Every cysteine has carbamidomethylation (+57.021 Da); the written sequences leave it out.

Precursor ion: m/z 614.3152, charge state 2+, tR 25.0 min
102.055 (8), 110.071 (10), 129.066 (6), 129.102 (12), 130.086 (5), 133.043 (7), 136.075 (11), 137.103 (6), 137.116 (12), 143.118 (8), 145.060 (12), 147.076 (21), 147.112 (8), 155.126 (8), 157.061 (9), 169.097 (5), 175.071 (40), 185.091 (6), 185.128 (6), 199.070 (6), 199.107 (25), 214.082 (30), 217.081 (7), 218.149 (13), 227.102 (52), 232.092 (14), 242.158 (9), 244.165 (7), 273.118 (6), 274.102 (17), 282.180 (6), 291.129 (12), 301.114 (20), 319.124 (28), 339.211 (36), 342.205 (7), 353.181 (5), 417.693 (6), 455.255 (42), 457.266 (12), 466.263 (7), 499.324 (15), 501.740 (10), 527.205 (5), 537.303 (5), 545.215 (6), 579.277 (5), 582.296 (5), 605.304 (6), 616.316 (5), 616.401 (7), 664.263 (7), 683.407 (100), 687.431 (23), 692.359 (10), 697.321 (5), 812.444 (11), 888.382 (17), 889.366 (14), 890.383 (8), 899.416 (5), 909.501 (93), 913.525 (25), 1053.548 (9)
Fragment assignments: {"683.407": "y7", "909.501": "y9", "227.102": "PE internal", "455.255": "y9^2+", "175.071": "b2", "214.082": "b3-18", "319.124": "b4", "199.107": "PE-28 internal", "147.076": "a2", "301.114": "b4-18", "499.324": "y5", "232.092": "b3", "218.149": "y2", "145.060": "SG internal", "129.102": "y1-18", "291.129": "a4", "812.444": "y8", "1053.548": "y11", "157.061": "b2-18", "102.055": "E immonium", "147.112": "y1", "342.205": "y7^2+", "466.263": "PSPAI internal", "282.180": "PAI internal", "185.091": "SP internal", "545.215": "b6", "185.128": "AI internal", "605.304": "parent-18^2+", "169.097": "PA internal", "353.181": "PSPA internal", "527.205": "b6-18", "130.086": "y1-17", "579.277": "PEPSPA internal", "537.303": "PSPAIA internal"}
Top hit: SSGSPEPSPAIAK 99%
Modifications: none | Molecular formula: C52H86N14O20 | Theoretical neutral mass: 1226.6143 Da | Matched intensity: 67% | Bond coverage: 8 of 12 | From protein: DDB1- and CUL4-associated factor 15 (DCAF15, Q66K64) | Precursor neutral mass: 1226.616 Da

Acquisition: Sample organism: Homo sapiens. Sample conditions: extract: whole proteome; method: triplex SILAC (light/medium/heavy), basic reversed-phase fractionation, Q Exactive; silac mix: light lenalidomide 1 uM, medium lenalidomide 10 uM, heavy DMSO; fraction: 08. Digestion enzyme: trypsin. The method of fragmentation was HCD.